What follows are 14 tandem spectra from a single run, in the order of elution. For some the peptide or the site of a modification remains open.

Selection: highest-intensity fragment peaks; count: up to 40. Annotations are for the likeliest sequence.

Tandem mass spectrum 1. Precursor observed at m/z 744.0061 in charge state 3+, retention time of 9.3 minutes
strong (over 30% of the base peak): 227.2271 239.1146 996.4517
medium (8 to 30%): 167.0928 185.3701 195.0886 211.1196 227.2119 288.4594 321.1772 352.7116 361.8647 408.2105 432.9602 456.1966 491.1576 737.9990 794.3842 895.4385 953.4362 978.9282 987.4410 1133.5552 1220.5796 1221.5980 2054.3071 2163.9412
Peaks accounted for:
321.1772	y3 +SSK
408.2105	y4 +S
794.3842	y8
895.4385	y9 +T
1133.5552	y11 +TH
1220.5796	y12 +S
996.4517	y20²⁺
239.1146	b2 +TH
987.4410	y20-H2O²⁺
211.1196	a2
737.9990	parent-H2O³⁺
Call: THSSSNTSHASTHTSGIESSSK - highly likely, 90%

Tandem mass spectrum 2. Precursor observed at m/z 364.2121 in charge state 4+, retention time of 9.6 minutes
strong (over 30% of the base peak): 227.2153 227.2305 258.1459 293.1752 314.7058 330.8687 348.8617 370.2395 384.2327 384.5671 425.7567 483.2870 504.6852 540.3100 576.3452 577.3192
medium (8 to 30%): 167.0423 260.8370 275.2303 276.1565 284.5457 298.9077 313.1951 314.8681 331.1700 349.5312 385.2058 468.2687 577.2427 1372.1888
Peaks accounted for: -
Call: none found

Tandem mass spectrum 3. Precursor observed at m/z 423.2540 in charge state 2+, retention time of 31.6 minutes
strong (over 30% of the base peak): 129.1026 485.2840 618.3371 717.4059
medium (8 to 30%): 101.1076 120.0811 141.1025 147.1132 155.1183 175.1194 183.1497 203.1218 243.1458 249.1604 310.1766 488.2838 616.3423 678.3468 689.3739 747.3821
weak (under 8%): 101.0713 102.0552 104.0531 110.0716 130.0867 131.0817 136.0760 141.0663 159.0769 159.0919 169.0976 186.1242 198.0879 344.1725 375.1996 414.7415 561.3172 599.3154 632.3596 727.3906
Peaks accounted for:
175.1194	y1 +R
561.3172	y4 +SLW
618.3371	y5 +G
717.4059	y6 +V
344.1725	y2-NH3
101.1076	a1
414.7415	parent-NH3²⁺
159.0919	W immonium
Call: KVGSLWR - highly likely, 90%

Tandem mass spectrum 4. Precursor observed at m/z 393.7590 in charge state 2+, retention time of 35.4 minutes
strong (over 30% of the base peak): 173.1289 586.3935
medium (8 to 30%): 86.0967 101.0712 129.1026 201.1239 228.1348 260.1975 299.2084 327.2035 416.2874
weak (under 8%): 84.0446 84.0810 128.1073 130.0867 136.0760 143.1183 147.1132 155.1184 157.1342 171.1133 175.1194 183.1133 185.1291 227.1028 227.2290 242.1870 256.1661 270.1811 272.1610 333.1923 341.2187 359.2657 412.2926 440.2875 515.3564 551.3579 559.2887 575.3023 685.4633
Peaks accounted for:
147.1132	y1 +K
260.1975	y2 +L
359.2657	y3 +V
586.3935	y5 +VQ
685.4633	y6 +V
201.1239	b2 +TV
129.1026	y1-H2O
130.0867	y1-NH3
242.1870	y2-H2O
183.1133	b2-H2O
173.1289	a2
228.1348	internal VQ
327.2035	internal VVQ
341.2187	internal QVL
440.2875	internal VQVL
84.0446	Q-NH3 immonium
84.0810	K-NH3 immonium
86.0967	L/I immonium
101.0712	Q immonium
Call: TVVQVLK - more likely than not, 80%

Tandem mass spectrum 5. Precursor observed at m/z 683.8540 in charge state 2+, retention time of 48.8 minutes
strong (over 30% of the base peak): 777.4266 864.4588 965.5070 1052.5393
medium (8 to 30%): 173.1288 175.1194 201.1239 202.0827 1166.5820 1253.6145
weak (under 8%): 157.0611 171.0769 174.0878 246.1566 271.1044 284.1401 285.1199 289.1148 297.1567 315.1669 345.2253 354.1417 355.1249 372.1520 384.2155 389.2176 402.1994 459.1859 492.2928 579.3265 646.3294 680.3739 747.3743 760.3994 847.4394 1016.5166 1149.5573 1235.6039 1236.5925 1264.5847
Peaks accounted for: -
Call: unidentified

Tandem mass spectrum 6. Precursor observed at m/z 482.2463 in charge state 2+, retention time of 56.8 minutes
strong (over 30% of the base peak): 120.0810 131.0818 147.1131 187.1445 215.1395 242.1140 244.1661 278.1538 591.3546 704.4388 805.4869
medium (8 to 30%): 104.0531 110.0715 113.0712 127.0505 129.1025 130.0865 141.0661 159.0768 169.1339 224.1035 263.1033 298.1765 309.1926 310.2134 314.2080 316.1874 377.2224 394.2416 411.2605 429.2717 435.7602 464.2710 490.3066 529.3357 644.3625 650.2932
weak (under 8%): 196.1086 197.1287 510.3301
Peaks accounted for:
147.1131	y1 +K
244.1661	y2 +P
529.3357	y5 +VSV
644.3625	y6 +D
129.1025	y1-H2O
130.0865	y1-NH3
120.0810	F immonium
Call: GDFDVSVPK - more likely than not, 70%

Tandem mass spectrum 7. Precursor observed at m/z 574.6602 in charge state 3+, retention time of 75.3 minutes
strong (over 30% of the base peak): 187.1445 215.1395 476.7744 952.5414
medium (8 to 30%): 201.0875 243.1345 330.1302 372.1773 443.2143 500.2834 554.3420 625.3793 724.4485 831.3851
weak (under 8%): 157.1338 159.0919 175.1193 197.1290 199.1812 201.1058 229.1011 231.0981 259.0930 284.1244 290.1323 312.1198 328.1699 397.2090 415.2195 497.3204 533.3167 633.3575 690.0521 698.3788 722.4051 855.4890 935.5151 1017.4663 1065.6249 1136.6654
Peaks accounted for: -
Call: no confident match

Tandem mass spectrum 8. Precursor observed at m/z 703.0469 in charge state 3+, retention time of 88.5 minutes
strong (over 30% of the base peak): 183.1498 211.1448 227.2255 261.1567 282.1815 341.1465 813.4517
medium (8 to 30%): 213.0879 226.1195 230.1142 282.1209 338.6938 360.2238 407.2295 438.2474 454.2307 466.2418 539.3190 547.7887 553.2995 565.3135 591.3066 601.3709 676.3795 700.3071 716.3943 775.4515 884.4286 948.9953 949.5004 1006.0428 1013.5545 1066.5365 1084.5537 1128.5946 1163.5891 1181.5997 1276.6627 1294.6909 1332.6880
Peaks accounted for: -
Call: no confident match

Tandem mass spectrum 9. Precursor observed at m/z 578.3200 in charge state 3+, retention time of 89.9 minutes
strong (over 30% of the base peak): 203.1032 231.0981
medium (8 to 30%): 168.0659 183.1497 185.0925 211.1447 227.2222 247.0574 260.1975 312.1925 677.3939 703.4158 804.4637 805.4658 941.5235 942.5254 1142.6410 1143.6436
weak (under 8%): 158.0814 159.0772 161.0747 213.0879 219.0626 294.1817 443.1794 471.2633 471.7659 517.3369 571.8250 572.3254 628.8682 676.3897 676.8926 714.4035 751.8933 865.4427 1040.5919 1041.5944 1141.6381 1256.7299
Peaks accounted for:
260.1975	y2 +LK
714.4035	y6
1143.6436	y10-H2O
572.3254	y10-H2O²⁺
161.0747	a2
Call: GMGLVNTAFKPEDLLK - about even, 50%

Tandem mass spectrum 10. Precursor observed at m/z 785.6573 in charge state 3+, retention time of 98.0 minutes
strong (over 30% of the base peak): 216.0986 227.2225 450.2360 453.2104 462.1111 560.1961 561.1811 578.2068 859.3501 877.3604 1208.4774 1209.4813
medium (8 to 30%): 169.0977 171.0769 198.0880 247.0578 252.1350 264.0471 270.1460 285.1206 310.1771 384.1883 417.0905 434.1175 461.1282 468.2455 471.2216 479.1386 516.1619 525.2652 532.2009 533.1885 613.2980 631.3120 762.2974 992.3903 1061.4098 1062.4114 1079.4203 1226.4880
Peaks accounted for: -
Call: unidentified

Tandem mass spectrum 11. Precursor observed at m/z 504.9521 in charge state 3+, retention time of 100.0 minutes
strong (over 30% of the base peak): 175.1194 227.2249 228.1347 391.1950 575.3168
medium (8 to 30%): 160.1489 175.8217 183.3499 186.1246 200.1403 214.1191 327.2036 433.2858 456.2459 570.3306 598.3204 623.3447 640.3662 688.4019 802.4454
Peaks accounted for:
175.1194	y1 +R
391.1950	y3 +TD
575.3168	y5 +AI
688.4019	y6 +L
802.4454	y7 +N
228.1347	b2 +IN
327.2036	b3 +V
640.3662	b6 +LEA
623.3447	b6-NH3
200.1403	a2
186.1246	internal NV-CO
214.1191	internal NV
456.2459	internal NVLE
Call: INVLEAANLAITDR - almost certain, 99%

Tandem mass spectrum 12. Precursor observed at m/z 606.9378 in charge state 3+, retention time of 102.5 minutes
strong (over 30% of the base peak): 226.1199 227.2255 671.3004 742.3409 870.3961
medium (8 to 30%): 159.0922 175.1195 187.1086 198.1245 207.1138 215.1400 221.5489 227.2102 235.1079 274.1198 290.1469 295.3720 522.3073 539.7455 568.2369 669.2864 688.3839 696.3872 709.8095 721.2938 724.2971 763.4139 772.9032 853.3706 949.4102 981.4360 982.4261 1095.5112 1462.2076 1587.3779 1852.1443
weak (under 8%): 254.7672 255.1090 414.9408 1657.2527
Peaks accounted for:
175.1195	y1 +R
522.3073	y4 +AYI
671.3004	y5 +C[+45.9877]
742.3409	y6 +A
870.3961	y7 +Q
1095.5112	y9 +PQ
274.1198	b2 +WS
724.2971	b6
949.4102	b8 +PQ
853.3706	y7-NH3
981.4360	y8-NH3
539.7455	y9-NH3²⁺
198.1245	internal PQ-CO
207.1138	internal SF-CO
226.1199	internal PQ
235.1079	internal SF
159.0922	W immonium
Call: WSSFTDPQQAC[+45.9877]AYIR - highly likely, 90%

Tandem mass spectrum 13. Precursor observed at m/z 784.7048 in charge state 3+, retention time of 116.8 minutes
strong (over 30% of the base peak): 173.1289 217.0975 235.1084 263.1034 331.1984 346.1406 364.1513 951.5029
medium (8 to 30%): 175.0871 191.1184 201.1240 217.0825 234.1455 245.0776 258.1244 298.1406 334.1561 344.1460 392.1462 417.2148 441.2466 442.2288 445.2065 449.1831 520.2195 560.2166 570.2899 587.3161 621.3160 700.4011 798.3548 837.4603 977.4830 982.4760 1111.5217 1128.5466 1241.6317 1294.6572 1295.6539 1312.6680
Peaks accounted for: -
Call: no confident match

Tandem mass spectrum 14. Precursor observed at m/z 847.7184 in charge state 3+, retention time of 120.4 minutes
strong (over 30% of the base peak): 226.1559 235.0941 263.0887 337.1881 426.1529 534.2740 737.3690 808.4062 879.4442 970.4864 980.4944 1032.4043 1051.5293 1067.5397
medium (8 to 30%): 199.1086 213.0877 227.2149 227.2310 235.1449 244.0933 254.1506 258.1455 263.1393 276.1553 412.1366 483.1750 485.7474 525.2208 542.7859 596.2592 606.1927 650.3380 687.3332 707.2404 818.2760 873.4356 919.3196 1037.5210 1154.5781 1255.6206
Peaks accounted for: -
Call: unassigned

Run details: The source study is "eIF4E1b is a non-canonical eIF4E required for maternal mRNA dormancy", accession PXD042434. The analysed material came from Danio rerio. Anti-GFP agarose immunoprecipitation from oocyte or embryo lysates, on-bead tryptic digestion; nanoLC (PepMap C18, 120 min gradient) on Orbitrap Exploris 480 or Orbitrap Eclipse with FAIMS, data-dependent acquisition. Digestion of the proteins employed trypsin. Fragmentation = HCD.